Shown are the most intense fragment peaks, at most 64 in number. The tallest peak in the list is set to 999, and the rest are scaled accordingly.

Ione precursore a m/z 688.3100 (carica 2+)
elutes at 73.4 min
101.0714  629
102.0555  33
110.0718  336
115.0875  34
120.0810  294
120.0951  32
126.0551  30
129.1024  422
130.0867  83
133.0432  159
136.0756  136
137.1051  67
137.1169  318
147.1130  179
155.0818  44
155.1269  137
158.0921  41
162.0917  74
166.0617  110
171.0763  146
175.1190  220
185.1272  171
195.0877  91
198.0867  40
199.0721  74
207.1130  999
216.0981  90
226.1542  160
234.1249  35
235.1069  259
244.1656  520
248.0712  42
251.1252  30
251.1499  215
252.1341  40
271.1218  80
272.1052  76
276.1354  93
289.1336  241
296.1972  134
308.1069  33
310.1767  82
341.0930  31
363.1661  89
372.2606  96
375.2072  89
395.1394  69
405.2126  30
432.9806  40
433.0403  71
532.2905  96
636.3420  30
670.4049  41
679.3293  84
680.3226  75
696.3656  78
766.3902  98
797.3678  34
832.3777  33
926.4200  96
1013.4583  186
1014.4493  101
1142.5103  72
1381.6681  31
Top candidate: SFQSC(+57.02)SFC(+57.02)KPK
Assignment confidence: 99%
Next best: -
Mods: carbamidomethylation on C5 and carbamidomethylation on C8
Species: Homo sapiens
Stretches of unproven order: S1-F2, S6-F7
What each peak is:
- 101.07: imm Q
- 120.08: imm F
- 129.10: y(1)-H2O
- 130.09: y(1)-NH3
- 133.04: imm C(cam)
- 147.11: y(1)
- 207.11: a(2)
- 226.15: y(2)-H2O
- 235.11: b(2)
- 244.17: y(2)
- 363.17: b(3)
- 372.26: y(3)
- 395.14: internal C(+57.02)SF
- 532.29: y(4)
- 766.39: y(6)
- 926.42: y(7)
- 1013.46: y(8)

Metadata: The origin of the sample is Homo sapiens. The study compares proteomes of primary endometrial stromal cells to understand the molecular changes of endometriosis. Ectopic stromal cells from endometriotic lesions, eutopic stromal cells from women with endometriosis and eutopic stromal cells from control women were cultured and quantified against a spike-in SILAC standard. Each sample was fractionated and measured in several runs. Sample conditions: material: eutopic endometrial stromal cells; clinical group: control (no endometriosis); method: SILAC spike-in standard, Q Exactive LC-MS/MS. Fragmentation method: HCD.